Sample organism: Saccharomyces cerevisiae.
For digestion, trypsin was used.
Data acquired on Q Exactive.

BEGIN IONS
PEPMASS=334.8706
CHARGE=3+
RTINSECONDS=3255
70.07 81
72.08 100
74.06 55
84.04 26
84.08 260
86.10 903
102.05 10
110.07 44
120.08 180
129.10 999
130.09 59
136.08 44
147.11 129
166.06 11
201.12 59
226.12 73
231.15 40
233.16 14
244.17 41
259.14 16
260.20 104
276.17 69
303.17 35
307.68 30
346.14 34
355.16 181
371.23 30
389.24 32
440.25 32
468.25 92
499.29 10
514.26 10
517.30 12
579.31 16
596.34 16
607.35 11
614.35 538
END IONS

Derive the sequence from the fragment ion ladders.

A precursor at m/z 334.8706 with charge 3+ means a neutral mass of 1001.590 Da.

y-ion ladder, read starting at the C-terminus, from H2O plus a proton (19.018):
y1 147.11: +128.09 = K
y2 260.20: +113.09 = L/I
y3 389.24: +129.04 = E
y4 517.30: +128.06 = Q
y5 614.35: +97.05 = P
Intact peptide (MH+) less the final y ion: 388.25 = a gap of unknown composition

The steps fix [388.25]PQELK, where a mass stands for residues that they leave open. Read L as L or I.

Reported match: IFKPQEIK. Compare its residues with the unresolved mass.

Gap 388.25 -> IFK (388.247)
The peptide's calculated mass is 1001.591 Da.

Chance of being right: 99%
Annotated peaks:
- imm. P, 70.07
- y_1(2+), 74.06
- imm. E-H2O, 84.04
- imm. K-NH3, 84.08
- imm. L/I, 86.10
- imm. E, 102.05
- imm. F, 120.08
- y_1-H2O, 129.10
- y_1-NH3, 130.09
- y_1, 147.11
- int. PQ, 226.12
- a_2, 233.16
- y_2, 260.20
- int. FK, 276.17
- y_5(2+), 307.68
- int. PQE, 355.16
- y_3-H2O, 371.23
- y_3, 389.24
- int. PQEI, 468.25
- y_4, 517.30
- y_5-H2O, 596.34
- y_5, 614.35